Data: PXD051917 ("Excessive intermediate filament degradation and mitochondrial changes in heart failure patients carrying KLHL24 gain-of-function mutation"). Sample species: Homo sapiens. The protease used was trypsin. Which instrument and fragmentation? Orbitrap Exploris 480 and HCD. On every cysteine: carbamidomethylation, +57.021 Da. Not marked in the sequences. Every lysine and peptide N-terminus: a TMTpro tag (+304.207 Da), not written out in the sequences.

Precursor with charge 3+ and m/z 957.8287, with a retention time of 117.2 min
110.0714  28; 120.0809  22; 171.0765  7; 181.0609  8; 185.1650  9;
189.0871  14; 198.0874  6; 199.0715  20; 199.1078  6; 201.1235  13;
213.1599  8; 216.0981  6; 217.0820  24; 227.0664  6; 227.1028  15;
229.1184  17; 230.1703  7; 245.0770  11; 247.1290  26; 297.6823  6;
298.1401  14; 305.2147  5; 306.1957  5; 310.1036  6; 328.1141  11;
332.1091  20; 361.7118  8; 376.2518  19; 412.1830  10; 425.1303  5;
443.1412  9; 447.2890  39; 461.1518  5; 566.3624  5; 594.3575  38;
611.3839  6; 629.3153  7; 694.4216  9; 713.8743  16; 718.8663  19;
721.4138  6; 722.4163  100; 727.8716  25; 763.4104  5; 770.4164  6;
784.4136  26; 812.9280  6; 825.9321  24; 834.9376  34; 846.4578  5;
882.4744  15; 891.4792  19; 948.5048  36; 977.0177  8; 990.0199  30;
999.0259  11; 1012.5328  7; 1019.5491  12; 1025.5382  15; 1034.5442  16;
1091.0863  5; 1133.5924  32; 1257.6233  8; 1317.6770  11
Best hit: AAFQPEANPSHLTLNTALVESEDL, 99%
Modifications: only the fixed ones | Calculated monoisotopic mass: 2870.4623 Da | Bond coverage: 16 of 23 | Protein match: Palladin (PALLD, Q8WX93) | Location: 1360-1383 | Organism: Homo sapiens | Neutral mass: 2870.464 Da
Ion assignments:
110.07: immonium H
120.08: immonium F
185.17: int LV-CO
189.09: int ES-CO
198.09: int NT-H2O
199.07: int ES-H2O
199.11: int PE-CO
213.16: int LV
216.10: int NT
217.08: int ES
227.07: int ED-H2O
227.10: int PE
229.12: y_2-H2O
245.08: int ED
247.13: y_2
298.14: int PEA
305.21: cleaved tag
332.11: int SED
376.25: b_1
412.18: int PEAN
447.29: b_2
461.15: int ESED
566.36: a_3
594.36: b_3
694.42: a_4
718.87: b_11-H2O²⁺
722.42: b_4
727.87: b_11²⁺
784.41: b_12²⁺
825.93: b_13-H2O²⁺
834.94: b_13²⁺
882.47: b_14-H2O²⁺
891.48: b_14²⁺
948.50: b_6
990.02: b_16-H2O²⁺
999.03: b_16²⁺
1019.55: b_7
1025.54: b_17-H2O²⁺
1034.54: b_17²⁺
1091.09: b_18²⁺
1133.59: b_8
1317.68: b_10